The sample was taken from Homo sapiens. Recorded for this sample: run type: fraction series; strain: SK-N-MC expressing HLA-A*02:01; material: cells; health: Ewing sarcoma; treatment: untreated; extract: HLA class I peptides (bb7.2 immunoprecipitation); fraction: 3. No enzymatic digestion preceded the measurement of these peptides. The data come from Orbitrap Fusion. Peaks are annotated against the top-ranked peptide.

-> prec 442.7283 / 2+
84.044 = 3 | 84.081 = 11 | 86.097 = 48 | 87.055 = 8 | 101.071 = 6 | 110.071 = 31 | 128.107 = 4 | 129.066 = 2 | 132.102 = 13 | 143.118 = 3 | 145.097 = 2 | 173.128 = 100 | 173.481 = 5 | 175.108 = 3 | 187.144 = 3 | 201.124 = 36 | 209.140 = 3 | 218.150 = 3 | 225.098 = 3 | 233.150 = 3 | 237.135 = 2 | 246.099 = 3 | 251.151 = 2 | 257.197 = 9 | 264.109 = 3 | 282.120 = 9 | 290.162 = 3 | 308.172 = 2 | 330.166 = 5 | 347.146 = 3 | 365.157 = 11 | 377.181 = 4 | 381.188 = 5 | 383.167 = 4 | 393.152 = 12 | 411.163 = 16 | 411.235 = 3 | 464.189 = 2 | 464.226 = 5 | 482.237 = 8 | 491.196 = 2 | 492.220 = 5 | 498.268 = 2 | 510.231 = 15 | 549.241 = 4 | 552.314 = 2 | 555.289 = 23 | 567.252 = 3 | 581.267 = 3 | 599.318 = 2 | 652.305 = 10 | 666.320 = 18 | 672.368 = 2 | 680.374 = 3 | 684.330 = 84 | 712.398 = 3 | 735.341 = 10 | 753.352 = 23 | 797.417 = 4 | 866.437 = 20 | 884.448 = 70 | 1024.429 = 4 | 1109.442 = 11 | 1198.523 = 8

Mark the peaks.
{"175.108": "y2", "411.235": "y4", "498.268": "y5", "555.289": "y6", "684.330": "y7", "797.417": "y8", "201.124": "b2", "330.166": "b3", "666.320": "y7-H2O", "173.128": "a2", "884.448": "prec", "209.140": "int(HV-CO)", "225.098": "int(SH)", "237.135": "int(HV)", "264.109": "int(GSH-H2O)", "282.120": "int(GSH)", "381.188": "int(GSHV)", "411.163": "int(EGSH)", "84.044": "Imm-E-H2O", "86.097": "Imm-L/I", "110.071": "Imm-H"}

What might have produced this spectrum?
SLEGSHVGV 99%

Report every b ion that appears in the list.
b2 and b3.

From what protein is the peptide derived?
Nucleoredoxin (NXN, Q6DKJ4), residues 190 to 198.

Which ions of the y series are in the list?
y2, y4, y5, y6, y7 and y8.

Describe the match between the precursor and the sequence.
The calculated m/z equals 442.7272; accordingly, the error equals +2.4 ppm.